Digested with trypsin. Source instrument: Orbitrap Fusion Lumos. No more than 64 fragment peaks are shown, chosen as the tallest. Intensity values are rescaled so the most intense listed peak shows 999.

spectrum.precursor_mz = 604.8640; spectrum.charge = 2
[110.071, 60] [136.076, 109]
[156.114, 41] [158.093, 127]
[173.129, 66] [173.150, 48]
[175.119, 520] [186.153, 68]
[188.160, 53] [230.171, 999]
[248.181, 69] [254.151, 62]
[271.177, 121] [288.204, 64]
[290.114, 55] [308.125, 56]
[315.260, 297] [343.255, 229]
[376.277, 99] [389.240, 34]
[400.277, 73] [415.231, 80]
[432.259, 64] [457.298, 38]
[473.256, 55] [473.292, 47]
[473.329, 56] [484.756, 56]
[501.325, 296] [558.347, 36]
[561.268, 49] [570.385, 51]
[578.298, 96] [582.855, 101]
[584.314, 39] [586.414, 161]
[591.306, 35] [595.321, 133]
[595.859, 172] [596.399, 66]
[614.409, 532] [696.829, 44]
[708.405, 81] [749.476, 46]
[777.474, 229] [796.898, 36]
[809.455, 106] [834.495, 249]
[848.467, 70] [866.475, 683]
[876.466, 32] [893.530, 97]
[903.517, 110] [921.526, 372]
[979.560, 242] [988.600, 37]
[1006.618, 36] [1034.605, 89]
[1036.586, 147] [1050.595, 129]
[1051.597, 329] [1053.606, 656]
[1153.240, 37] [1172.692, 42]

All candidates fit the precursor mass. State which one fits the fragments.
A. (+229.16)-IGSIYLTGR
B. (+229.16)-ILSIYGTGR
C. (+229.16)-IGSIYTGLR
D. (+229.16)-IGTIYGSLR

Answer: D
Matches among the b and y ions: 6 for A, 4 for B, 8 for C and 15 for D.

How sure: very strong
Peak assignments: 136.076 immonium Y; 158.093 y1-NH3; 175.119 y1; 230.171 cleaved tag; 271.177 y2-NH3; 288.204 y2; 290.114 YGS-H2O internal; 308.125 YGS internal; 315.260 a1; 343.255 b1; 400.277 b2; 415.231 y4-NH3; 432.259 y4; 473.329 a3; 501.325 b3; 578.298 y5-NH3; 586.414 a4; 595.321 y5; 595.859 parent-H2O++; 596.399 b4-H2O; 614.409 b4; 708.405 y6; 749.476 a5; 777.474 b5; 809.455 y7; 834.495 b6; 848.467 y8-H2O; 866.475 y8; 893.530 a7; 903.517 b7-H2O; 921.526 b7; 1006.618 a8; 1034.605 b8